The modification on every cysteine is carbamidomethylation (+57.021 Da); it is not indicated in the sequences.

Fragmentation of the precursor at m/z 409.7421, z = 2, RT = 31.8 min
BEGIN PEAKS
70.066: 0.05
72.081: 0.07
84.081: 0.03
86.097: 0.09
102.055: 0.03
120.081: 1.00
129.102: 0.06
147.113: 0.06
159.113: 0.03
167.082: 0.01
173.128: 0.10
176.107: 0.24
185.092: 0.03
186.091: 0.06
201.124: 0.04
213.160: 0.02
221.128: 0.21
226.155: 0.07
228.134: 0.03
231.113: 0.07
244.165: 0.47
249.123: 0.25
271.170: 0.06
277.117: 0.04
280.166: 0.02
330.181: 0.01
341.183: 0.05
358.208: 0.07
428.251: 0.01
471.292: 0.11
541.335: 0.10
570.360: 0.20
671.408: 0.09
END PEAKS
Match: FTVLNPK
Confidence: 0.99
PTMs: none
Precursor mass error: -0.2 ppm
Share of listed intensity explained: 84%
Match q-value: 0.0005
Measured neutral mass: 817.470 Da
Annotation: y1 = 147.113 | y2 = 244.165 | y3 = 358.208 | y4 = 471.292 | y5 = 570.360 | y6 = 671.408 | b2 = 249.123 | y1-18 = 129.102 | y2-18 = 226.155 | y3-17 = 341.183 | b2-18 = 231.113 | b3-18 = 330.181 | a2 = 221.128 | internal TV-28 = 173.128 | internal TV = 201.124 | internal VL = 213.160 | internal LN = 228.134 | internal TVLN = 428.251 | Imm-P = 70.066 | Imm-V = 72.081 | Imm-K-17 = 84.081 | Imm-L/I = 86.097 | Imm-F = 120.081

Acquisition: Protease: trypsin. Data acquired on Q Exactive HF.